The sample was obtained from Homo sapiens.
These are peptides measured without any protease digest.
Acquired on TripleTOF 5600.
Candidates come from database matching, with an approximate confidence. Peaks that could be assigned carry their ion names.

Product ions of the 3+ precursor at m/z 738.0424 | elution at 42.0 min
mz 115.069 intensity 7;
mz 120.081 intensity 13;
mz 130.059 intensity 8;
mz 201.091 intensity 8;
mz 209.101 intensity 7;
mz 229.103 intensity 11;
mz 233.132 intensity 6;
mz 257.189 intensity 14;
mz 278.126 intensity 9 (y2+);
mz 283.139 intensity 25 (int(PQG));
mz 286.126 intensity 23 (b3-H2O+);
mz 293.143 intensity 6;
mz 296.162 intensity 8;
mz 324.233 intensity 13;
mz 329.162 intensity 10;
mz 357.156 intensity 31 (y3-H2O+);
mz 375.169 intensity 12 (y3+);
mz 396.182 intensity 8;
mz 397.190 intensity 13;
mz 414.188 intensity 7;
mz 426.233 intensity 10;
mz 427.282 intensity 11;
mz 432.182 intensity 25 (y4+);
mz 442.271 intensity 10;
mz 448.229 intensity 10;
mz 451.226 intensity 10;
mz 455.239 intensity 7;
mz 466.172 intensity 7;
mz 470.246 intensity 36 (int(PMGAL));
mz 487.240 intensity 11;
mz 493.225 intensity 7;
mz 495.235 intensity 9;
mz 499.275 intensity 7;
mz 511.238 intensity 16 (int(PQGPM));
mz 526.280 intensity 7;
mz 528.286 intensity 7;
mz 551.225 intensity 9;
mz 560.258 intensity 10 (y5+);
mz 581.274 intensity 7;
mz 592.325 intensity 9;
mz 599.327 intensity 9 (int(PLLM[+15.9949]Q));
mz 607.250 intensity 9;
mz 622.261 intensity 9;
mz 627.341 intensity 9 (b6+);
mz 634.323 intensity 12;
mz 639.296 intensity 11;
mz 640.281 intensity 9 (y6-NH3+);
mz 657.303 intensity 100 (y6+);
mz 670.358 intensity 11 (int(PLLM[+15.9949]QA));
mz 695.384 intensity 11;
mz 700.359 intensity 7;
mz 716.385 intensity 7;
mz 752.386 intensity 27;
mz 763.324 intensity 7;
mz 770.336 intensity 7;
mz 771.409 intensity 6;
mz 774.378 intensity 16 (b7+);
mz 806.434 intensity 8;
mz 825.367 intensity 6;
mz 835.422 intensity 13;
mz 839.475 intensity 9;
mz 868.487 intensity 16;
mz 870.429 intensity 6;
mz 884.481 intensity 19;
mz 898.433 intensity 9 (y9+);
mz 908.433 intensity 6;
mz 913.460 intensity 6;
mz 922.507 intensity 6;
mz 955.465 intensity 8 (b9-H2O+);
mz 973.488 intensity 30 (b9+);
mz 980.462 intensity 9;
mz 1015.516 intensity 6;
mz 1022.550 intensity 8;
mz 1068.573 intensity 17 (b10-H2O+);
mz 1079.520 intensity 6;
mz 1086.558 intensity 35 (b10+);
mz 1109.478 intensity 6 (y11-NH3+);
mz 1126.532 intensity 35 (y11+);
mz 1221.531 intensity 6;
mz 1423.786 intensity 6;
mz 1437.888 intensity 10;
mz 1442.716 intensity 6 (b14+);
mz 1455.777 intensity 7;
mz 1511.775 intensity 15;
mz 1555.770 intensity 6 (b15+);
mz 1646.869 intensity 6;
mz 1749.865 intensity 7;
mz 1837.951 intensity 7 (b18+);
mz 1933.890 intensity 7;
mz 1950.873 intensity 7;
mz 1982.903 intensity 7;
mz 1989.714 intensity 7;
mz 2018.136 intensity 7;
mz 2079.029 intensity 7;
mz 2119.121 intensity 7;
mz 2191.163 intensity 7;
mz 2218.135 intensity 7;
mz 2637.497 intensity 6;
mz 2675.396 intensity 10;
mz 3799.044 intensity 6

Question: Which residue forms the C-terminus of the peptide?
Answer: Q, that is, glutamine.

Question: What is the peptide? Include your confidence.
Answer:
1) MATPLLM[+15.9949]QALPMGALPQGPMQ, 99%

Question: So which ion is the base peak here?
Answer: Peak at m/z 657.303, assigned y6+: the last 6 residues (PQGPMQ), charge 1+.